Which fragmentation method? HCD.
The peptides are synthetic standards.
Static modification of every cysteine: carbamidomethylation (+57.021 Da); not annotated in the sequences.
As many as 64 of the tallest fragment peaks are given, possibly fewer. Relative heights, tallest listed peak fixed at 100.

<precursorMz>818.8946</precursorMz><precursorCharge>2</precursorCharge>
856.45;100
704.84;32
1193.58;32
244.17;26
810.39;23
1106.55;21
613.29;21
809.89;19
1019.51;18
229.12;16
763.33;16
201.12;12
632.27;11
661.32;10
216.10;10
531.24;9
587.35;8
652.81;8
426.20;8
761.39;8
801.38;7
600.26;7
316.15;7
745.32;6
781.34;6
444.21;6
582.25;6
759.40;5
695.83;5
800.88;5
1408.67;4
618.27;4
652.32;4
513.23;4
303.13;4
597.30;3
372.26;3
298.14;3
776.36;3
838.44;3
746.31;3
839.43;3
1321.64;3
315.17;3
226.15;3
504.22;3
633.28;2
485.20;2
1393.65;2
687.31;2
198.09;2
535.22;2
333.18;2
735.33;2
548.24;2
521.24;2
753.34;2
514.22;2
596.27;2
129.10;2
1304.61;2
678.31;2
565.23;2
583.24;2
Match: DLSQSSYPGDNTKPK (confidence 99%)
PTMs: none
Formula: C69H109N19O27
Theoretical neutral mass: 1635.7740 Da
Matched intensity: 87%
Observed mass: 1635.775 Da
Fragment matches: y1-H2O 129.10, internal SQ-H2O 198.09, a2 201.12, internal SQ 216.10, y2-H2O 226.15, b2 229.12, y2 244.17, b3-H2O 298.14, internal SQS 303.13, b3 316.15, y3 372.26, b4-H2O 426.20, b4 444.21, internal PGDNT 485.20, b5-H2O 513.23, b5 531.24, y5 587.35, y11²⁺ 597.30, b6-H2O 600.26, internal PGDNTK 613.29, b6 618.27, y12-H2O²⁺ 652.32, y12-NH3²⁺ 652.81, y12²⁺ 661.32, y13-H2O²⁺ 695.83, y13²⁺ 704.84, a7 753.34, y7 759.40, y14²⁺ 761.39, b7-H2O 763.33, b7 781.34, precursor-H2O²⁺ 809.89, precursor-NH3²⁺ 810.39, y8-H2O 838.44, y8-NH3 839.43, y8 856.45, y9 1019.51, y10 1106.55, y11 1193.58, y12-NH3 1304.61, y12 1321.64, y13 1408.67